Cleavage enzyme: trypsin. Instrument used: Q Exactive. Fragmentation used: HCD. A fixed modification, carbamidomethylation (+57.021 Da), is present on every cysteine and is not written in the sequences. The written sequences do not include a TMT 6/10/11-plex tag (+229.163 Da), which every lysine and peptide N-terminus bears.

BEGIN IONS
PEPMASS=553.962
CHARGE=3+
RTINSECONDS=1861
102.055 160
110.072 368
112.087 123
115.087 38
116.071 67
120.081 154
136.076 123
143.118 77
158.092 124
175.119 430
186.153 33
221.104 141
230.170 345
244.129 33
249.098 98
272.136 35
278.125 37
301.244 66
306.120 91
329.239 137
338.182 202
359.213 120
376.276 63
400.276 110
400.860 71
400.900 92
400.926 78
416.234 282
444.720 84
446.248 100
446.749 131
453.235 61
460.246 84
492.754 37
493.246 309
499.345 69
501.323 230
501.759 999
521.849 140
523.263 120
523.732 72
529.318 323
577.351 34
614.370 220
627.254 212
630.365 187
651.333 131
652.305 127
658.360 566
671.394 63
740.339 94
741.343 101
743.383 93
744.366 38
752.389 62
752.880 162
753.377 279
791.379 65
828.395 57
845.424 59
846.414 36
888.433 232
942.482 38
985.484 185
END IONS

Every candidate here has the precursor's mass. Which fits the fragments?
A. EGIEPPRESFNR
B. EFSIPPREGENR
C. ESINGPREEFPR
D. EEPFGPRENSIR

Answer: A
Matched b and y ion counts: 11 for A, 4 for B, 5 for C and 4 for D.

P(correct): 0.99
Peaks accounted for: immonium E 102.055, immonium R-NH3 112.087, immonium F 120.081, y1-NH3 158.092, y1 175.119, whole tag 230.170, y2-NH3 272.136, b1 359.213, b2 416.234, y7-NH3++ 444.720, y7++ 453.235, y8-H2O++ 492.754, y8-NH3++ 493.246, a3 501.323, y8++ 501.759, y4 523.263, b3 529.318, a4 630.365, y11++ 651.333, y5 652.305, b4 658.360, b11++ 743.383, y6-NH3 791.379, y7-NH3 888.433, y8-NH3 985.484